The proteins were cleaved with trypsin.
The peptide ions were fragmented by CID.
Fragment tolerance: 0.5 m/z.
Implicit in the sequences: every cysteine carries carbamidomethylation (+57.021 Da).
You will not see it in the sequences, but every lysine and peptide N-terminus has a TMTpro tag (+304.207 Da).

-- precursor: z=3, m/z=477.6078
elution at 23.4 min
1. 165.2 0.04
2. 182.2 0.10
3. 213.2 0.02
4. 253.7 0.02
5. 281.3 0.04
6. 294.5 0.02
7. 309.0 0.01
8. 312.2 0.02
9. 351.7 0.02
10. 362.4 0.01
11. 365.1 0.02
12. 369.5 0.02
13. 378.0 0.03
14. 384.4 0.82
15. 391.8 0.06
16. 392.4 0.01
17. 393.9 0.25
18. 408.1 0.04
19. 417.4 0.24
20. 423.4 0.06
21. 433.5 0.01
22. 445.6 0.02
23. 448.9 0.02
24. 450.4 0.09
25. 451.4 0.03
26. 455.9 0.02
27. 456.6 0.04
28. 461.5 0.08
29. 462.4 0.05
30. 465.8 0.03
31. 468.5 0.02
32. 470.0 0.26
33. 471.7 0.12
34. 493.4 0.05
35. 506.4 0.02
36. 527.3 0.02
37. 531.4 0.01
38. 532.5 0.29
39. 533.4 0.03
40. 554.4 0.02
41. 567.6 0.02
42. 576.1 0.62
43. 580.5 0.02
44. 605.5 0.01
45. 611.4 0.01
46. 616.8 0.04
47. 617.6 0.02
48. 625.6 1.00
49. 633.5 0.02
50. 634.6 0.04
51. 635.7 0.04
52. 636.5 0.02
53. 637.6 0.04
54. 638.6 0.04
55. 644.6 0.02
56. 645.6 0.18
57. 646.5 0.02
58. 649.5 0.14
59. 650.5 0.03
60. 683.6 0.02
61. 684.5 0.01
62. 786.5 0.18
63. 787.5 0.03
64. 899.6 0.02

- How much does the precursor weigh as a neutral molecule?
  1429.802 Da, obtained as 3 × (m/z − 1.00728).

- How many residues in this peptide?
  It contains 10 residues.

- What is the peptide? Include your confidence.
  {"GVALHRPDVY": 0.99}

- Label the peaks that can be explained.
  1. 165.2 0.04 unassigned
2. 182.2 0.10 y1
3. 213.2 0.02 unassigned
4. 253.7 0.02 unassigned
5. 281.3 0.04 y2
6. 294.5 0.02 unassigned
7. 309.0 0.01 unassigned
8. 312.2 0.02 unassigned
9. 351.7 0.02 unassigned
10. 362.4 0.01 unassigned
11. 365.1 0.02 unassigned
12. 369.5 0.02 unassigned
13. 378.0 0.03 unassigned
14. 384.4 0.82 b8+++
15. 391.8 0.06 b5++
16. 392.4 0.01 unassigned
17. 393.9 0.25 y6++
18. 408.1 0.04 unassigned
19. 417.4 0.24 b9+++
20. 423.4 0.06 unassigned
21. 433.5 0.01 unassigned
22. 445.6 0.02 unassigned
23. 448.9 0.02 unassigned
24. 450.4 0.09 y7++
25. 451.4 0.03 unassigned
26. 455.9 0.02 unassigned
27. 456.6 0.04 unassigned
28. 461.5 0.08 b2
29. 462.4 0.05 unassigned
30. 465.8 0.03 unassigned
31. 468.5 0.02 unassigned
32. 470.0 0.26 b6++
33. 471.7 0.12 parent-H2O+++
34. 493.4 0.05 y4
35. 506.4 0.02 unassigned
36. 527.3 0.02 unassigned
37. 531.4 0.01 unassigned
38. 532.5 0.29 b3
39. 533.4 0.03 b3 iso1
40. 554.4 0.02 unassigned
41. 567.6 0.02 unassigned
42. 576.1 0.62 b8++
43. 580.5 0.02 unassigned
44. 605.5 0.01 unassigned
45. 611.4 0.01 unassigned
46. 616.8 0.04 unassigned
47. 617.6 0.02 unassigned
48. 625.6 1.00 b9++
49. 633.5 0.02 unassigned
50. 634.6 0.04 unassigned
51. 635.7 0.04 unassigned
52. 636.5 0.02 unassigned
53. 637.6 0.04 unassigned
54. 638.6 0.04 unassigned
55. 644.6 0.02 unassigned
56. 645.6 0.18 b4
57. 646.5 0.02 b4 iso1
58. 649.5 0.14 y5
59. 650.5 0.03 y5 iso1
60. 683.6 0.02 unassigned
61. 684.5 0.01 unassigned
62. 786.5 0.18 y6
63. 787.5 0.03 y6 iso1
64. 899.6 0.02 y7

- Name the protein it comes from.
  Immunoglobulin heavy constant mu (IGHM, P01871), residues 323 to 332; the same sequence is also encoded elsewhere (other genes: 1).

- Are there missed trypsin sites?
  None present.

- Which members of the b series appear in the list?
  b2, b3, b4, b5, b6, b8 and b9.

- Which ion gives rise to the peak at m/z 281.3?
  That's y2 at m/z 281.3, in other words the last 2 residues (VY), charge 1+.